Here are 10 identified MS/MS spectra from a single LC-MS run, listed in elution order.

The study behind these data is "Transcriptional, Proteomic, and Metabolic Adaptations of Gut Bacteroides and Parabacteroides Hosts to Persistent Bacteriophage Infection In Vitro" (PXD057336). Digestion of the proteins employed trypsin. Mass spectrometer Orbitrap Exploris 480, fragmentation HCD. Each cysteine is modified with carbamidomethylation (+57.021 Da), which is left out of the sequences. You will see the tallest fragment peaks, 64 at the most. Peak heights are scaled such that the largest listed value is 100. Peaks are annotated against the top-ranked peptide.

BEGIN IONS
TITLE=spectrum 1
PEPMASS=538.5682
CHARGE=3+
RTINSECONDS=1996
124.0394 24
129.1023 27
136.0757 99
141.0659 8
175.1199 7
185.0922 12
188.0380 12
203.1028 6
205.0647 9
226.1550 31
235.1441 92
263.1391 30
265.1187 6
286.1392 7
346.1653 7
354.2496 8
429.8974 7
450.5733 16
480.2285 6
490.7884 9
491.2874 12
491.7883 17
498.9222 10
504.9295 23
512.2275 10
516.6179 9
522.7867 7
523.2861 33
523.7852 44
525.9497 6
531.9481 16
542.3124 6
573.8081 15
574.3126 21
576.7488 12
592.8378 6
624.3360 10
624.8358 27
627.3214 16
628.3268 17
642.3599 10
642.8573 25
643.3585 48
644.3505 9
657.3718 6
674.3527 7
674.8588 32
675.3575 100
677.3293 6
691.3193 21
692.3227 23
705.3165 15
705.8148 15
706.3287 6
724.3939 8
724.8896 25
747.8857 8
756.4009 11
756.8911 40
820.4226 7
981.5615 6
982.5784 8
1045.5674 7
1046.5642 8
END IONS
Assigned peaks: 175.1199 -> y1; 512.2275 -> y9++; 576.7488 -> y10++; 705.3165 -> y13++; 205.0647 -> b2; 480.2285 -> y9-CH4SO++; 141.0659 -> b2-CH4SO; 705.8148 -> y13++ isotope
Peptide: GM(+15.99)GSLEAM(+15.99)ENGSKDR [probable]
Modifications: oxidation on M2 and oxidation on M8
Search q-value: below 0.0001

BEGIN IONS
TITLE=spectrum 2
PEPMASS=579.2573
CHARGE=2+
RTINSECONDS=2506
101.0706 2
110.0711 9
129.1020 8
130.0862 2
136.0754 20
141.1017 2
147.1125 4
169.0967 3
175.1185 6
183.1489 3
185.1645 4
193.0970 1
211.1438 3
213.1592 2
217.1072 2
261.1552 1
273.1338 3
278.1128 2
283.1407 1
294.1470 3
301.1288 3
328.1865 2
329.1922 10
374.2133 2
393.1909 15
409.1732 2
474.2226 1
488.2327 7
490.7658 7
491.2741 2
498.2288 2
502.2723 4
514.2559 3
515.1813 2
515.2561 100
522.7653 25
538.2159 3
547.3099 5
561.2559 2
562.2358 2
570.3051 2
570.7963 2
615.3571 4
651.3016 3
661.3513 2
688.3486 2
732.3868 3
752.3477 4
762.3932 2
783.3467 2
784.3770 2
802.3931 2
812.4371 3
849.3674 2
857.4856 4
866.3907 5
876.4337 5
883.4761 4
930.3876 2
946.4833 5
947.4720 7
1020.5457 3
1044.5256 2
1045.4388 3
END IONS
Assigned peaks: 147.1125 -> y1; 294.1470 -> y2; 409.1732 -> y3; 538.2159 -> y4; 651.3016 -> y5; 752.3477 -> y6; 866.3907 -> y7; 129.1020 -> y1-H2O; 130.0862 -> y1-NH3; 688.3486 -> y6-CH4SO; 802.3931 -> y7-CH4SO; 849.3674 -> y7-NH3; 101.0706 -> a2; 136.0754 -> Y immonium
Peptide: AGYNTIEDM(+15.99)K [probable]
Modifications: oxidation on M9
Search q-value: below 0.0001
Further peaks fit a co-eluting peptide: LPANM(+15.99)IQAQR [z=2] - 175.1185 -> y1; 211.1438 -> b2; 374.2133 -> y3; 502.2723 -> y4; 615.3571 -> y5; 762.3932 -> y6; 876.4337 -> y7; 947.4720 -> y8; 1044.5256 -> y9

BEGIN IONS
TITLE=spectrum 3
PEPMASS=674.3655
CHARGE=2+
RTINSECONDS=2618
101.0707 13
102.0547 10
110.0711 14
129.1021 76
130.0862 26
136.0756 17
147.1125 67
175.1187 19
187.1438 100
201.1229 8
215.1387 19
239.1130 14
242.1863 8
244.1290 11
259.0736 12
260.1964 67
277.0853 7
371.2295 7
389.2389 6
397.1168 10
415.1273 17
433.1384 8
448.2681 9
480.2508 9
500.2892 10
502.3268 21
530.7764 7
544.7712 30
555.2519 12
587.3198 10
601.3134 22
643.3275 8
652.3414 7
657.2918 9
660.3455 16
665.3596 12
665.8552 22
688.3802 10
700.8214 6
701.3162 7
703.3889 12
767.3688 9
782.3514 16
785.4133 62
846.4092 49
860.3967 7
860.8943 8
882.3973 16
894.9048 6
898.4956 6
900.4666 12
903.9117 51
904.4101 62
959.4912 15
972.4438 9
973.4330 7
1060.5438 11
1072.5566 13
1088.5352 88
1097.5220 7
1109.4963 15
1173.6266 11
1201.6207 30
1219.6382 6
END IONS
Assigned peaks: 147.1125 -> y1; 260.1964 -> y2; 389.2389 -> y3; 502.3268 -> y4; 688.3802 -> y6; 900.4666 -> y8; 448.2681 -> b3; 660.3455 -> b5; 846.4092 -> b7; 959.4912 -> b8; 480.2508 -> b8++; 1088.5352 -> b9; 544.7712 -> b9++; 1201.6207 -> b10; 601.3134 -> b10++; 129.1021 -> y1-H2O; 130.0862 -> y1-NH3; 242.1863 -> y2-H2O; 371.2295 -> y3-H2O; 1060.5438 -> a9; 1173.6266 -> a10; 665.3596 -> p-H2O++; 665.8552 -> p-NH3++; 102.0547 -> E immonium; 136.0756 -> Y immonium
Peptide: YKRPDADLELK [confident]
Modifications: none
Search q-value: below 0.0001

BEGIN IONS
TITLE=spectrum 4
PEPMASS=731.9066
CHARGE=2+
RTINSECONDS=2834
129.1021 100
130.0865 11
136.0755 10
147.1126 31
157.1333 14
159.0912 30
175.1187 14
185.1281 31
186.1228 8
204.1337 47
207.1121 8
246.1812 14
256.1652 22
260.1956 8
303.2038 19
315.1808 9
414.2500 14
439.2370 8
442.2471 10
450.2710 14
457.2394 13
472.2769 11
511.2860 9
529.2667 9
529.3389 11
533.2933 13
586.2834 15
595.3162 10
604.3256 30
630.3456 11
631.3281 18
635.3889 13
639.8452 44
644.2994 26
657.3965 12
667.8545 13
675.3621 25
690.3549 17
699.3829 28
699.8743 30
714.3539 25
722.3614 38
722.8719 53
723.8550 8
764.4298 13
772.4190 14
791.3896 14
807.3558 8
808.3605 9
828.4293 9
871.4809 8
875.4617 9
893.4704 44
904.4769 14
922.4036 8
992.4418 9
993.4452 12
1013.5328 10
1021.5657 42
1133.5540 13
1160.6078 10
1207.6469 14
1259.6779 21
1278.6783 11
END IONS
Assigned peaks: 147.1126 -> y1; 204.1337 -> y2; 303.2038 -> y3; 450.2710 -> y4; 635.3889 -> y6; 764.4298 -> y7; 893.4704 -> y8; 1021.5657 -> y9; 511.2860 -> y9++; 1207.6469 -> y10; 604.3256 -> y10++; 1278.6783 -> y11; 639.8452 -> y11++; 675.3621 -> y12++; 185.1281 -> b2; 256.1652 -> b3; 442.2471 -> b4; 699.3829 -> b6; 828.4293 -> b7; 1013.5328 -> b9; 1160.6078 -> b10; 1259.6779 -> b11; 630.3456 -> b11++; 129.1021 -> y1-H2O; 130.0865 -> y1-NH3; 186.1228 -> y2-H2O; 875.4617 -> y8-H2O; 595.3162 -> y10-H2O++; 631.3281 -> y11-NH3++; 157.1333 -> a2; 414.2500 -> a4; 315.1808 -> WK internal; 159.0912 -> W immonium
Peptide: LAAWKEEGKFVGK [confident]
Modifications: none
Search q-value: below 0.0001

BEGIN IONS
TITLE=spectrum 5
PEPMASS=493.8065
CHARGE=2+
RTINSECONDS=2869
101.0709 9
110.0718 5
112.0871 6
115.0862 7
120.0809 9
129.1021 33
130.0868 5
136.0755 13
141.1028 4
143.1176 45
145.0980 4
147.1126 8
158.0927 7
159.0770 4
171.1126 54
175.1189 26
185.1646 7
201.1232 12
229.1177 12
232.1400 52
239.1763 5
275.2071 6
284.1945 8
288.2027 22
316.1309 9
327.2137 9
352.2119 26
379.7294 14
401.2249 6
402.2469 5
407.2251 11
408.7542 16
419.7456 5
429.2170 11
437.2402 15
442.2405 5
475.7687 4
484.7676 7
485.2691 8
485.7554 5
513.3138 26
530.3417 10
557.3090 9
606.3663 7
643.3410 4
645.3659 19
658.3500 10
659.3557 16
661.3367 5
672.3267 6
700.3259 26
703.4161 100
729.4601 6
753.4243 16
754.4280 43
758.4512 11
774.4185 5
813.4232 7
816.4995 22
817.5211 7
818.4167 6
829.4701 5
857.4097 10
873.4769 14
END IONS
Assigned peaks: 147.1126 -> y1; 275.2071 -> y2; 606.3663 -> y5; 703.4161 -> y6; 352.2119 -> y6++; 816.4995 -> y7; 408.7542 -> y7++; 171.1126 -> b2; 284.1945 -> b3; 129.1021 -> y1-H2O; 130.0868 -> y1-NH3; 143.1176 -> a2; 316.1309 -> PSM internal; 429.2170 -> IPSM internal; 557.3090 -> PSMIK internal
Peptide: AVIPSMIKK [confident]
Modifications: none
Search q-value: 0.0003
Further peaks fit a co-eluting peptide: IDLDKLNR [z=2] - 175.1189 -> y1; 229.1177 -> b2; 402.2469 -> y3; 530.3417 -> y4; 645.3659 -> y5; 758.4512 -> y6; 873.4769 -> y7

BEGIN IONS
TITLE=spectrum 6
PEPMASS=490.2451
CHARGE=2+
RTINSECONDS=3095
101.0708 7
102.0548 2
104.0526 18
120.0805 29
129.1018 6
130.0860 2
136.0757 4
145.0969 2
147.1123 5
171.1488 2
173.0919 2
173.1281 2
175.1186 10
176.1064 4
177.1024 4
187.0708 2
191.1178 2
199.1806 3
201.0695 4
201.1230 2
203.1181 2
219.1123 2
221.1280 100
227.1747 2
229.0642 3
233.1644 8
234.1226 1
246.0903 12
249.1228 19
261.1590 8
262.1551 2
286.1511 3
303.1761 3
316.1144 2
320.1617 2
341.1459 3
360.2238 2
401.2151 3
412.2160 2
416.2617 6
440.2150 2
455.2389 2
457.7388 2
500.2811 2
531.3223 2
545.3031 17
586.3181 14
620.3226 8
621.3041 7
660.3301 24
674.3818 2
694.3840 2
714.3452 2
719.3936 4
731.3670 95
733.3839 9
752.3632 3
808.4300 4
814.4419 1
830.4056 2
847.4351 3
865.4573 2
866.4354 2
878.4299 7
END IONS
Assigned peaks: 175.1186 -> y1; 303.1761 -> y2; 416.2617 -> y3; 545.3031 -> y4; 660.3301 -> y5; 731.3670 -> y6; 878.4299 -> y7; 249.1228 -> b2; 320.1617 -> b3; 286.1511 -> y2-NH3; 714.3452 -> y6-NH3; 221.1280 -> a2; 187.0708 -> AD internal; 191.1178 -> FA-CO internal; 219.1123 -> FA internal; 316.1144 -> ADE internal; 101.0708 -> Q immonium; 102.0548 -> E immonium; 120.0805 -> F immonium
Peptide: TFADELQR [confident]
Modifications: none
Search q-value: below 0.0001
Further peaks fit a co-eluting peptide: MNFPENVK [z=2] - 147.1123 -> y1; 246.0903 -> b2; 360.2238 -> y3; 586.3181 -> y5; 733.3839 -> y6; 847.4351 -> y7

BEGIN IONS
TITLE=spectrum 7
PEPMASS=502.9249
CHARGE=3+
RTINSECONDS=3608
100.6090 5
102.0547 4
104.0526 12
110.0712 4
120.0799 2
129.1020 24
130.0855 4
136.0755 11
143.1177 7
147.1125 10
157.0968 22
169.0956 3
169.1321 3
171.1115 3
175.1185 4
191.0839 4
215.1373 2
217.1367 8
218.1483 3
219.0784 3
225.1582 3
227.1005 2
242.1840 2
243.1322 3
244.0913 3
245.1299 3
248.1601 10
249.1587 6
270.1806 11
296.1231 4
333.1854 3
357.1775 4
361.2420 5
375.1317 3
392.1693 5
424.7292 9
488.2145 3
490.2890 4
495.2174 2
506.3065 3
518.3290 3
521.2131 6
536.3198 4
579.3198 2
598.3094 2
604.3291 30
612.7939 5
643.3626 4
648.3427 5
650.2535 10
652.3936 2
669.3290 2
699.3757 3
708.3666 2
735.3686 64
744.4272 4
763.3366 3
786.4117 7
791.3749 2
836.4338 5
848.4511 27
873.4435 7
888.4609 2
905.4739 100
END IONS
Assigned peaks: 175.1185 -> y1; 392.1693 -> y3; 521.2131 -> y4; 650.2535 -> y5; 763.3366 -> y6; 495.2174 -> y8++; 518.3290 -> b4; 744.4272 -> b6; 249.1587 -> a2; 102.0547 -> E immonium; 136.0755 -> Y immonium
Peptide: YIKLPEIEEGCR [probable]
Modifications: only the fixed ones
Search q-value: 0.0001
Further peaks fit a co-eluting peptide: VGLMNELTK [z=2] - 147.1125 -> y1; 157.0968 -> b2; 248.1601 -> y2; 270.1806 -> b3; 361.2420 -> y3; 604.3291 -> y5; 735.3686 -> y6; 848.4511 -> y7; 905.4739 -> y8

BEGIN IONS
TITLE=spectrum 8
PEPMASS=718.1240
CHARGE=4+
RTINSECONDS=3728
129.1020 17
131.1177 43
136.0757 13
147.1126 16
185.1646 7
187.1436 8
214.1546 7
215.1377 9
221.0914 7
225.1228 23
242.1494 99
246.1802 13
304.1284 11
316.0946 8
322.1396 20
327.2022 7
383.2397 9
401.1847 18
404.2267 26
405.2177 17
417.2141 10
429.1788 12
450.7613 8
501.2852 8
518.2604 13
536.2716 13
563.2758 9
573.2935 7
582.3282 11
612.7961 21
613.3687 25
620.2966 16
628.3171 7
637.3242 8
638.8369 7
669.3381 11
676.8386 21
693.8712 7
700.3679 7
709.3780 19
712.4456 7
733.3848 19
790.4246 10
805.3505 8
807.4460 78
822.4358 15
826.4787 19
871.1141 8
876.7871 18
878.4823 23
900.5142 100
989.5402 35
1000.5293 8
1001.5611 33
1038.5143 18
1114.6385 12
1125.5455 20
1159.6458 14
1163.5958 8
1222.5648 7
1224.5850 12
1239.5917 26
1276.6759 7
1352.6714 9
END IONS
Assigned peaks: 147.1126 -> y1; 246.1802 -> y2; 383.2397 -> y3; 807.4460 -> y7; 404.2267 -> y7++; 878.4823 -> y8; 1038.5143 -> y9; 1125.5455 -> y10; 563.2758 -> y10++; 1239.5917 -> y11; 620.2966 -> y11++; 1352.6714 -> y12; 676.8386 -> y12++; 733.3848 -> y13++; 822.4358 -> y23+++; 876.7871 -> y24+++; 242.1494 -> b2; 129.1020 -> y1-H2O; 790.4246 -> y7-NH3; 1222.5648 -> y11-NH3; 225.1228 -> b2-NH3; 637.3242 -> b12-H2O++; 693.8712 -> b13-H2O++; 214.1546 -> a2; 187.1436 -> TL-CO internal; 215.1377 -> TL internal; 327.2022 -> PTK internal; 136.0757 -> Y immonium
Peptide: LQYPTKVEGSSTLLLNSCAPQAQHVK [confident]
Modifications: only the fixed ones
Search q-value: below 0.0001
Further peaks fit a co-eluting peptide: GYTLTPAQTATALK [z=2] - 221.0914 -> b2; 322.1396 -> b3; 536.2716 -> b5; 900.5142 -> y9; 1001.5611 -> y10; 1114.6385 -> y11

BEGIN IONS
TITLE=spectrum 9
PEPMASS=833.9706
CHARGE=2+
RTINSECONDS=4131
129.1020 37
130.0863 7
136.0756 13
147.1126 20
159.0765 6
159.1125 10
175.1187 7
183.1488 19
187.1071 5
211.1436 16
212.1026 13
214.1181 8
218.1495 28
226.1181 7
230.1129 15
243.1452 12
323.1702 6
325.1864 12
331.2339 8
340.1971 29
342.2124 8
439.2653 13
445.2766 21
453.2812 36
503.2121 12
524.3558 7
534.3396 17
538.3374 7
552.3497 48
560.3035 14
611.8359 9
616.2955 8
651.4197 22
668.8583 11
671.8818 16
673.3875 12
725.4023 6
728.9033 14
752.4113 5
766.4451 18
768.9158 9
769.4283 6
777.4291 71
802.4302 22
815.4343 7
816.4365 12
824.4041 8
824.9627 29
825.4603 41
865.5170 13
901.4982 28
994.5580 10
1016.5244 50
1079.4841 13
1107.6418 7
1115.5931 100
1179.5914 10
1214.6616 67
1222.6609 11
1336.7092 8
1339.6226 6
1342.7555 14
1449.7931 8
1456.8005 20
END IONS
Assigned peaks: 147.1126 -> y1; 218.1495 -> y2; 331.2339 -> y3; 445.2766 -> y4; 560.3035 -> y5; 673.3875 -> y6; 802.4302 -> y7; 901.4982 -> y8; 1016.5244 -> y9; 1115.5931 -> y10; 1214.6616 -> y11; 1342.7555 -> y12; 671.8818 -> y12++; 1456.8005 -> y13; 728.9033 -> y13++; 777.4291 -> y14++; 211.1436 -> b2; 325.1864 -> b3; 453.2812 -> b4; 552.3497 -> b5; 651.4197 -> b6; 766.4451 -> b7; 865.5170 -> b8; 994.5580 -> b9; 1107.6418 -> b10; 1222.6609 -> b11; 611.8359 -> b11++; 1336.7092 -> b12; 668.8583 -> b12++; 1449.7931 -> b13; 725.4023 -> b13++; 129.1020 -> y1-H2O; 130.0863 -> y1-NH3; 768.9158 -> y14-NH3++; 534.3396 -> b5-H2O; 752.4113 -> b14-NH3++; 183.1488 -> a2; 524.3558 -> a5; 824.9627 -> p-H2O++; 825.4603 -> p-NH3++; 212.1026 -> PN internal; 243.1452 -> NK internal; 340.1971 -> PNK internal; 342.2124 -> NKV internal; 439.2653 -> PNKV internal; 538.3374 -> PNKVV internal
Peptide: LPNKVVDVEIDNLAK [confident]
Modifications: none
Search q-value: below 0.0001

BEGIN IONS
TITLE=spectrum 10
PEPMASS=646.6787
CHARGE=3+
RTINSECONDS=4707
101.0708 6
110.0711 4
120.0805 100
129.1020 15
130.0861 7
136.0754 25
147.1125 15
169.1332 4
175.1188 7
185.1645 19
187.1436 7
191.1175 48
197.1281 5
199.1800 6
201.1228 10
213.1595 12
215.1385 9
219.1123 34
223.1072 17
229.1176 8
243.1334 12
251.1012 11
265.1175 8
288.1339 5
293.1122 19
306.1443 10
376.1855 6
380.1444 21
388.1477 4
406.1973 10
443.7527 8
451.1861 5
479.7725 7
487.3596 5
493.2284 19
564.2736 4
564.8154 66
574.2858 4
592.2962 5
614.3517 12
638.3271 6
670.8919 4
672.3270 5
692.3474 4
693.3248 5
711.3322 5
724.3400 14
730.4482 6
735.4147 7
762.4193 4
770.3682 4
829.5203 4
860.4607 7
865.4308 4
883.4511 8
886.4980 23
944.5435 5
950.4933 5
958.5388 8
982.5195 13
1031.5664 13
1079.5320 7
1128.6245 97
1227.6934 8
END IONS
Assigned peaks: 147.1125 -> y1; 487.3596 -> y4; 730.4482 -> y6; 829.5203 -> y7; 944.5435 -> y8; 1031.5664 -> y9; 1128.6245 -> y10; 564.8154 -> y10++; 1227.6934 -> y11; 614.3517 -> y11++; 670.8919 -> y12++; 735.4147 -> y13++; 860.4607 -> y15++; 219.1123 -> b2; 306.1443 -> b3; 711.3322 -> b6; 129.1020 -> y1-H2O; 130.0861 -> y1-NH3; 288.1339 -> b3-H2O; 693.3248 -> b6-H2O; 191.1175 -> a2; 169.1332 -> VP-CO internal; 185.1645 -> LV-CO internal; 197.1281 -> VP internal; 213.1595 -> LV internal; 215.1385 -> EL-CO internal; 223.1072 -> SY-CO internal; 243.1334 -> EL internal; 251.1012 -> SY internal; 265.1175 -> YE-CO internal; 293.1122 -> YE internal; 380.1444 -> SYE internal; 406.1973 -> YEL internal; 493.2284 -> SYEL internal; 101.0708 -> Q immonium; 120.0805 -> F immonium; 136.0754 -> Y immonium
Peptide: FASYELVPSDVQDKLVK [confident]
Modifications: none
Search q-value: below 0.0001